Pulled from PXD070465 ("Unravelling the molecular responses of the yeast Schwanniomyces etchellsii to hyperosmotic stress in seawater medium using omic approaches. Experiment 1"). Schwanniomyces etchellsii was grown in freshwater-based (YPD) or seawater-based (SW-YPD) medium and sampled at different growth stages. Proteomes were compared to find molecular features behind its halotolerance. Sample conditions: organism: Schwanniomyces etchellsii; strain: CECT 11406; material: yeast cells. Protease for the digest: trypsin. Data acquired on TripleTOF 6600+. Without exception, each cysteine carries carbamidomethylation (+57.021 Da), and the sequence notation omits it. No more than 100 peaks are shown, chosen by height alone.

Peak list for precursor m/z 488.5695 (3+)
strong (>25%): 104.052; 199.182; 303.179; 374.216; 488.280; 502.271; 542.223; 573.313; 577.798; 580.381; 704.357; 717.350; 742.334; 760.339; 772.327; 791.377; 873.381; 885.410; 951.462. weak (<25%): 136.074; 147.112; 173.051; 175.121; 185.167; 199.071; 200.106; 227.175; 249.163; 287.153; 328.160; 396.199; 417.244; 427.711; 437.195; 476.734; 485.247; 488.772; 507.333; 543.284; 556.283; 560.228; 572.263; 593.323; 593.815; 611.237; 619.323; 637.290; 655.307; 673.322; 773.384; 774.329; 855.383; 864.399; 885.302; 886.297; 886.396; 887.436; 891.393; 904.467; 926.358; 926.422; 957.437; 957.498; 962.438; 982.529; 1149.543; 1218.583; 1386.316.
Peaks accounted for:
175.12 → y1
303.18 → y3
374.22 → y4
502.27 → y5
573.31 → y6
704.36 → y7
791.38 → y8
396.20 → y8^2+
904.47 → y9
560.23 → b7
673.32 → b8
760.34 → b9
891.39 → b10
962.44 → b11
485.25 → y5-NH3
556.28 → y6-NH3
773.38 → y8-H2O
887.44 → y9-NH3
542.22 → b7-H2O
655.31 → b8-H2O
742.33 → b9-H2O
873.38 → b10-H2O
200.11 → internal-AQ
104.05 → Imm-M
Best match: DGAGSATLSMAQAGAR
Match probability: 0.99
Modified residues: none
Molecular formula: C57H98N20O23S
Calculated monoisotopic mass: 1462.6834 Da
Intensity explained: 54%
Bonds covered: 8 of 15
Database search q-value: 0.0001
Residues whose order the peaks leave open: D1-T7, G14-A15